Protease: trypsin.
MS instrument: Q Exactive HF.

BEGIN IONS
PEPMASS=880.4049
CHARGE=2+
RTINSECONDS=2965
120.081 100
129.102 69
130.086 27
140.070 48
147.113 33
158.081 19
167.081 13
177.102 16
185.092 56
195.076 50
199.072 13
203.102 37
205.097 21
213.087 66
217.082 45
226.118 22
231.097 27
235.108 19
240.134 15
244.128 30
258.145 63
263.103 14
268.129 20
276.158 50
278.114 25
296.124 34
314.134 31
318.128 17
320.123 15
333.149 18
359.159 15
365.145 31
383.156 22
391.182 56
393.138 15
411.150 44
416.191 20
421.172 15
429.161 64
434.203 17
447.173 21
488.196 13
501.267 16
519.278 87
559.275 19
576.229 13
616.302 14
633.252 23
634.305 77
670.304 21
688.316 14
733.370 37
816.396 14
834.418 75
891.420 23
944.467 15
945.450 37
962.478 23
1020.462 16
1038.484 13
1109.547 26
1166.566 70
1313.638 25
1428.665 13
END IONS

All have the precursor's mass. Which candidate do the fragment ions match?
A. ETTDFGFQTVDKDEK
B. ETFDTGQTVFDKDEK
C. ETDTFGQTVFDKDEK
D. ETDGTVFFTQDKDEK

A
The b and y ion matches total 14 for A, 8 for B, 10 for C and 6 for D.

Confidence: 99%
Peak identities: 120.081 = immonium F | 519.278 = y4 | 634.305 = y5 | 834.418 = y7 | 1166.566 = y10 | 129.102 = y1-H2O | 213.087 = b2-H2O | 429.161 = b4-H2O | 258.145 = y2-H2O | 391.182 = y3 | 276.158 = y2 | 217.082 = TD internal | 945.450 = y8-NH3 | 733.370 = y6 | 203.102 = a2 | 147.113 = y1 | 314.134 = b3-H2O | 244.128 = DK internal | 130.086 = y1-NH3 | 231.097 = b2 | 1109.547 = y9 | 1313.638 = y11 | 962.478 = y8 | 633.252 = b6-H2O | 205.097 = FG internal | 447.173 = b4 | 235.108 = DF-CO internal | 434.203 = GFQT internal | 318.128 = TTD internal | 177.102 = FG-CO internal | 501.267 = y4-H2O | 944.467 = y8-H2O | 421.172 = TDFG internal | 320.123 = DFG internal | 359.159 = DKD internal | 263.103 = DF internal | 199.072 = TD-H2O internal | 576.229 = b5-H2O | 1428.665 = y12 | 488.196 = DKDE internal